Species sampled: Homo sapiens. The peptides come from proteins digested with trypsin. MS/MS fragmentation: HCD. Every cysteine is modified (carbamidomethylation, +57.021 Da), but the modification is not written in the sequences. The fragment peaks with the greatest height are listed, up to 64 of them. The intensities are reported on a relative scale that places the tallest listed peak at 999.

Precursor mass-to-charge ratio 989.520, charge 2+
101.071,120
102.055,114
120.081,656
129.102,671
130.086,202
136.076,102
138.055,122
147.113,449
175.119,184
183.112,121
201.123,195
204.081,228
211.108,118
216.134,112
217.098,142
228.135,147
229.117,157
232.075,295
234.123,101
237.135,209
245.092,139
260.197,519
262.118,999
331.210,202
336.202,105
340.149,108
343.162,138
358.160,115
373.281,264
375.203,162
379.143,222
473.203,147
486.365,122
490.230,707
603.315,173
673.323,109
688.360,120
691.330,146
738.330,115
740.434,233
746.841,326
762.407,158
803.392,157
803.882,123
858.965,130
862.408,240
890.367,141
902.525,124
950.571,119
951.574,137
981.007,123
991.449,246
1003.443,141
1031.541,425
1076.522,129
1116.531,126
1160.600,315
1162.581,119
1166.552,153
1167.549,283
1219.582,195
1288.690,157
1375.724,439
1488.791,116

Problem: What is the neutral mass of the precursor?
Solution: (m/z − 1.00728) × 2 = 1977.025 Da.

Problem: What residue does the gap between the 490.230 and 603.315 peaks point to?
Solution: Taking the difference yields 113.085, in agreement with leucine or isoleucine (L/I), residue mass 113.084.

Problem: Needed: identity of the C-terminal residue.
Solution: Residue: lysine (K).

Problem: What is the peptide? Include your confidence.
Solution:
  FNLDISKEECQQLIIK [99%]

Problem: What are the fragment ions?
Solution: 101.071 imm Q, 102.055 imm E, 120.081 imm F, 129.102 y_1-H2O, 130.086 y_1-NH3, 147.113 y_1, 183.112 int(IS-H2O), 201.123 int(IS), 216.134 int(SK), 228.135 int(NL), 229.117 int(LD), 234.123 a_2, 245.092 b_2-NH3, 260.197 y_2, 262.118 b_2, 343.162 int(NLD), 373.281 y_3, 375.203 b_3, 473.203 b_4-NH3, 486.365 y_4, 490.230 b_4, 603.315 b_5, 673.323 b_6-NH3, 688.360 y_11(2+), 738.330 b_12-NH3(2+), 746.841 b_12(2+), 803.392 b_13(2+), 858.965 y_14(2+), 981.007 parent-NH3(2+), 1076.522 b_9, 1160.600 y_9, 1288.690 y_10, 1375.724 y_11, 1488.791 y_12

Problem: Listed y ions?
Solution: y1, y2, y3, y4, y9, y10, y11, y12 and y14.

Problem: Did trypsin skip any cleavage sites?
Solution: The peptide has 1, after K7.

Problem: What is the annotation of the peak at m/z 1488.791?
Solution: Peak m/z 1488.791 -> y_12: the last 12 residues (ISKEECQQLIIK), charge 1+.

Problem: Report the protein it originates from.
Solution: EF-hand calcium-binding domain-containing protein 6 (EFCAB6, Q5THR3), residues 1355 to 1370.